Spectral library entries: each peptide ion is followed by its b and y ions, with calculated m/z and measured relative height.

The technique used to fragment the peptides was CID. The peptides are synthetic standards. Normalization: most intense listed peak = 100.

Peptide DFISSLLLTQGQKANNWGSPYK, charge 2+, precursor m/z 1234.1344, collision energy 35
376.187	2	b3
407.229	15	y3
494.261	9	y4
550.251	2	b5
551.282	12	y5
646.823	3	y11++
663.335	16	b6
675.333	1	y12++
737.362	16	y6
739.363	2	y13++
751.914	1	b14++
776.419	29	b7
789.887	3	y14++
846.429	5	y15++
851.405	18	y7
865.957	2	b16++
889.503	21	b8
902.971	7	y16++
958.997	3	b17++
959.513	14	y17++
965.448	42	y8
987.508	8	b18++
990.551	20	b9
1003.029	6	y18++
1031.024	4	b19++
1036.485	62	y9
1046.545	38	y19++
1079.550	7	b20++
1103.087	22	y20++
1118.609	6	b10
1161.082	28	b21++
1164.580	43	y10
1175.631	14	b11
1176.621	37	y21++
1292.638	12	y11
1303.689	5	b12
1349.660	100	y12
1431.784	8	b13
1477.718	32	y13
1502.821	25	b14
1578.766	100	y14
1616.864	19	b15
1691.850	48	y15
1730.907	20	b16
1804.934	25	y16
1916.986	7	b17
1918.018	8	y17
1974.008	4	b18

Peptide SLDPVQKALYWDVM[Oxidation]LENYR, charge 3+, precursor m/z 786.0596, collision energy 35
316.150	12	b3
338.182	33	y2
413.203	1	b4
420.235	2	b8++
421.197	8	y6++
452.225	58	y3
470.731	23	y7++
476.777	8	b9++
512.271	3	b5
528.245	5	y8++
558.308	21	b10++
581.268	87	y4
621.285	56	y9++
640.330	9	b6
651.348	49	b11++
694.352	75	y5
702.816	42	y10++
708.862	62	b12++
758.396	78	b13++
759.358	21	y11++
768.425	25	b7
794.877	1	y12++
831.913	53	b14++
839.462	12	b8
841.387	94	y6
858.924	2	y13++
888.455	60	b15++
922.954	6	y14++
940.456	47	y7
952.546	81	b9
972.488	4	y15++
1009.998	86	b17++
1021.014	100	y16++
1055.483	67	y8
1078.528	73	y17++
1091.530	40	b18++
1115.609	56	b10
1241.562	24	y9
1301.689	16	b11
1404.625	5	y10
1416.716	10	b12
1515.784	5	b13
1517.709	1	y11

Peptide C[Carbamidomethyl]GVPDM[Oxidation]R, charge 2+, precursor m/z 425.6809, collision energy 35
218.059	6	b2
267.621	5	y4++
317.128	84	b3
322.154	20	y2
345.666	2	y6++
414.181	2	b4
437.181	2	y3
529.208	9	b5
534.234	100	y4
633.302	5	y5

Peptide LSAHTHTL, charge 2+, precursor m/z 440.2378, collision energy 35
132.102	1	y1
201.123	6	b2
233.150	17	y2
236.132	1	y4++
304.661	9	y5++
324.167	5	b6++
340.180	29	y6++
370.208	6	y3
374.690	100	b7++
383.696	56	y7++
409.219	22	b4
471.256	12	y4
510.267	5	b5
608.315	11	y5
647.326	24	b6
679.352	15	y6
748.374	5	b7
766.384	8	y7

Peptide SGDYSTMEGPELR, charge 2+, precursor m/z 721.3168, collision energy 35
260.088	7	b3
288.203	7	y2
423.151	9	b4
510.183	9	b5
514.298	29	y4
571.320	100	y5
591.777	9	y10++
611.231	6	b6
649.290	3	y11++
677.801	2	y12++
700.362	63	y6
742.271	11	b7
831.403	37	y7
871.314	37	b8
928.335	15	b9
932.451	38	y8
1019.483	40	y9
1154.431	5	b11
1182.546	4	y10
1267.515	6	b12